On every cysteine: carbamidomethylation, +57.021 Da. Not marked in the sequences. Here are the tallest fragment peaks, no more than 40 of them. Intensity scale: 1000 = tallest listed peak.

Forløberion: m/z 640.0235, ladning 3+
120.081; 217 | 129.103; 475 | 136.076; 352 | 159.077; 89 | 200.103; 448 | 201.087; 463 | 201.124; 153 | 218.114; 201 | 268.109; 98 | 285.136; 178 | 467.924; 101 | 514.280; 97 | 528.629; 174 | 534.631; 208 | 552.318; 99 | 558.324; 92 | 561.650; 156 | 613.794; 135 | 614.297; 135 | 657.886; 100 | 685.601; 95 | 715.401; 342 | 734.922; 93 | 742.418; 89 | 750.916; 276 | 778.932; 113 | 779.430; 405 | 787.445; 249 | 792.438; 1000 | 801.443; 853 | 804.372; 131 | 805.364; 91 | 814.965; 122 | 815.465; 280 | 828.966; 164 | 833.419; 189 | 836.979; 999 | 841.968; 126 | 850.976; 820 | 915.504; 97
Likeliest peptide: DAKRLIGRKFEDATVQA
P(correct): 0.90
Modified residues: none | Chemical formula: C83H140N26O26 | Share of listed intensity explained: 48% | Backbone bonds with an ion: 5 of 16 | Observed mass: 1917.049 Da | Stretches of unproven order: D1-E11, Q16-A17
Ions assigned: F immonium (120.081), a2+ (159.077), y2-H2O+ (200.103), y2-NH3+ (201.087), internal-TV (201.124), y2+ (218.114), b11++ (657.886), b12++ (715.401), b13++ (750.916), b14-H2O++ (792.438), b14++ (801.443), b15-H2O++ (841.968), b15++ (850.976)

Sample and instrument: Sample organism: Trichoplusia ni. Sample details: strain: High Five cells; material: purified recombinant human UBR4/KCMF1/CALM1 complex with copurified insect proteins; extract: HisTrap affinity and size-exclusion purification. The peptides come from proteins digested with Asp-N. Instrument = Orbitrap Exploris 480; fragmentation = HCD.